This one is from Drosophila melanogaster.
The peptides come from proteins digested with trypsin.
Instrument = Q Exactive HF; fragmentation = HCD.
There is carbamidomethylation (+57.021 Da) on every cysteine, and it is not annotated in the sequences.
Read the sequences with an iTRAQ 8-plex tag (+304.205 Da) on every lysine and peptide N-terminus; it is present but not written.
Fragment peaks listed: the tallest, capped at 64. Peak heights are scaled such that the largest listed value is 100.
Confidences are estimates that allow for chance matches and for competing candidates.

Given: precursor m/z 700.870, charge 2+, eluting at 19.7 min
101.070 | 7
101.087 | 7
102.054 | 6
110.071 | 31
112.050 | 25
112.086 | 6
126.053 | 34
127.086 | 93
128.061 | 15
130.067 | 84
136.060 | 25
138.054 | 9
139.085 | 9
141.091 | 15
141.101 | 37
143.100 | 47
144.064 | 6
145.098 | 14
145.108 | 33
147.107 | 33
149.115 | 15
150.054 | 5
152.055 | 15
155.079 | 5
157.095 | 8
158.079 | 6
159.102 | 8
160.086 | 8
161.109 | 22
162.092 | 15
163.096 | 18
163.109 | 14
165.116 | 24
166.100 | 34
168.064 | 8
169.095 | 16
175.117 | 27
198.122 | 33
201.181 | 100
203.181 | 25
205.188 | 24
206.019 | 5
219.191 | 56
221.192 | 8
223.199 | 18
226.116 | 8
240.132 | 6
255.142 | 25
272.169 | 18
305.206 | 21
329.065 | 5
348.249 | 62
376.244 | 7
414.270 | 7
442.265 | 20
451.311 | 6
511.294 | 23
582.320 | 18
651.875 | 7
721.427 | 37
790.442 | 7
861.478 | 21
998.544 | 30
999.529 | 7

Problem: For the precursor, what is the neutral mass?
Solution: That works out to 1399.725 Da: (m/z − 1.00728) × 2.

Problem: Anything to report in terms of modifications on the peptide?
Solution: Yep: phosphorylation on S3.

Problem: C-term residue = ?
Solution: R, arginine.

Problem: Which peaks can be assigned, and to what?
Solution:
- 175.117: y1 +R
- 272.169: y2 +P
- 511.294: y5 +PAA
- 721.427: y7 +PL
- 442.265: b1 +H
- 255.142: y2-NH3
- 790.442: y8-H3PO4
- 861.478: y9-H3PO4
- 582.320: b3-H3PO4
- 414.270: a1
- 651.875: prec-H3PO4++
- 110.071: Imm-H
- 112.086: Imm-R-NH3

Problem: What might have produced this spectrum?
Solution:
- HAS(+79.97)PLPAAPR - 99%

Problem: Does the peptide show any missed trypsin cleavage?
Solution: Missed sites: 0.

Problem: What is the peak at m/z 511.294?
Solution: That peak, m/z 511.294, is y5: the last 5 residues (PAAPR), charge 1+.

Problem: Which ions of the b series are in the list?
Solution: b1.